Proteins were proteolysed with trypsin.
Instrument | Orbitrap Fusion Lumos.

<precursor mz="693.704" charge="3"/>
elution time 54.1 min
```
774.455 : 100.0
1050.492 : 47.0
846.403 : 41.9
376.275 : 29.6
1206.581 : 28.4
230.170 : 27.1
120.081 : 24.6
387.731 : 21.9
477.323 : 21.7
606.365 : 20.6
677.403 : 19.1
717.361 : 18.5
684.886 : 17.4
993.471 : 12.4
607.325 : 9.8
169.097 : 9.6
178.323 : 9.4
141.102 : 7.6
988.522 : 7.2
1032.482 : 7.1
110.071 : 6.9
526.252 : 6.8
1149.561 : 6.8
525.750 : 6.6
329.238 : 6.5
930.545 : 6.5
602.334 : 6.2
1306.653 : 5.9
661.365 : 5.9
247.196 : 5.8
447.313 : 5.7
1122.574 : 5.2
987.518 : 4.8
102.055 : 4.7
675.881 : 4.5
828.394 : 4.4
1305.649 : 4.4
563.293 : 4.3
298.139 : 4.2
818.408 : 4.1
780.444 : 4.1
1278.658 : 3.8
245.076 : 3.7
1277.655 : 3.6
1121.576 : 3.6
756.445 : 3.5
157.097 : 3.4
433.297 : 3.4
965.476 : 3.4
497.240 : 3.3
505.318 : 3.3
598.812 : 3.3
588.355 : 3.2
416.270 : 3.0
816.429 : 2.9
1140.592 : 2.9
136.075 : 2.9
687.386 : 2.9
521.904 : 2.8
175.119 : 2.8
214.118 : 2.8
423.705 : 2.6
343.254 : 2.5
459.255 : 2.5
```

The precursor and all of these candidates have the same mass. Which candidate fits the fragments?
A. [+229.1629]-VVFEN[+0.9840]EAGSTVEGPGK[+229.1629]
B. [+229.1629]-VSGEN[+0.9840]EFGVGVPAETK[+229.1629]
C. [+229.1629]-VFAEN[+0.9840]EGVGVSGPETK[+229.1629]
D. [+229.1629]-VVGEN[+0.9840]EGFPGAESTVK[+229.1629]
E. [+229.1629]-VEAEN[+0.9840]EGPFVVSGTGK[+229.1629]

B
b and y ion matches: 3 for A, 17 for B, 4 for C, 2 for D and 3 for E.

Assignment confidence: confident, 99%
Matched peaks: y1 376.275, y2 477.323, y3 606.365, y4 677.403, y5 774.455, y5 2+ 387.731, y7 930.545, b1 329.238, b2 416.270, b4 602.334, b5 717.361, b6 846.403, b7 993.471, b8 1050.492, b9 1149.561, b10 1206.581, b11 1305.649, y3-H2O 588.355, y5-H2O 756.445, b6-H2O 828.394, b8-H2O 1032.482, a6 818.408, a7 965.476, a11 1277.655, internal PA-CO 141.102, internal GV 157.097, internal PA 169.097, internal GVG 214.118, internal EN[+0.9840] 245.076, internal PAE 298.139, immonium E 102.055, immonium F 120.081, whole tag 230.170, a11 iso1 1278.658, b11 iso1 1306.653